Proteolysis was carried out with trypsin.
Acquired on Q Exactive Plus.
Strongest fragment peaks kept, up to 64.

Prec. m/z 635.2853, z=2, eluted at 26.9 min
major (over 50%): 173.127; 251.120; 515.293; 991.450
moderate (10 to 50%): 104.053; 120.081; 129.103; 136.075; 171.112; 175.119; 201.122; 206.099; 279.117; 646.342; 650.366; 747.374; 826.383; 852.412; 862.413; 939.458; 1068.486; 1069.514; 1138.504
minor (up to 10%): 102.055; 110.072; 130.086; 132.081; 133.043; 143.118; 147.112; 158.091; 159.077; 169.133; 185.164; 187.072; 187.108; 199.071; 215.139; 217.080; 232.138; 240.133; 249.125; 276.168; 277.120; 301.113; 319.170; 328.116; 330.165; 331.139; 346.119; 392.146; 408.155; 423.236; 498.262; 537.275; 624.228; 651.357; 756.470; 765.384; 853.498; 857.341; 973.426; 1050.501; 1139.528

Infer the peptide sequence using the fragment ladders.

A precursor at m/z 635.2853 with charge 2+ means a neutral mass of 1268.556 Da.

y series, reading in from the C-terminus, initial value water plus a proton (19.018):
y1 175.119: +156.101 = R
y2 232.138: +57.019 = G
y3 319.170: +87.032 = S
y5 515.293: +196.123 = a gap consistent with P + V
y6 646.342: +131.049 = M
y7 747.374: +101.032 = T
y8 862.413: +115.039 = D
y9 991.450: +129.037 = E
y10 1138.504: +147.054 = F
From the last y ion up to MH+: 131.06 = M

b ions read from the N-terminal end; the starting point is a proton (1.007):
b2 279.117: +278.110 = a gap consistent with D + Y, or F + M
b3 408.155: +129.038 = E
b5 624.228: +216.073 = a gap consistent with D + T, or E + S

These singly charged ions give only part of the sequence: MFEDTM(196.123 Da)SGR.

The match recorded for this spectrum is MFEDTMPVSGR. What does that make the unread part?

- PV: calculated 196.121, observed 196.123
The whole peptide comes to 1268.553 Da, against 1268.556 measured.

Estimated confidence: very high, 99%
Fragment matches: 102.06: imm(E), 104.05: imm(M), 120.08: imm(F), 158.09: y1-NH3, 175.12: y1, 187.11: VS internal, 199.07: DT-H2O internal, 217.08: DT internal, 232.14: y2, 251.12: a2, 279.12: b2, 319.17: y3, 392.15: FED internal, 408.16: b3, 498.26: y5-NH3, 515.29: y5, 624.23: b5, 646.34: y6, 747.37: y7, 862.41: y8, 973.43: y9-H2O, 991.45: y9, 1138.50: y10
Probable co-eluting peptide: SIESSDLNFTR (2+, m/z 634.81): 201.12: b2, 330.17: b3, 423.24: y3, 537.28: y4, 765.38: y6, 852.41: y7, 1068.49: y9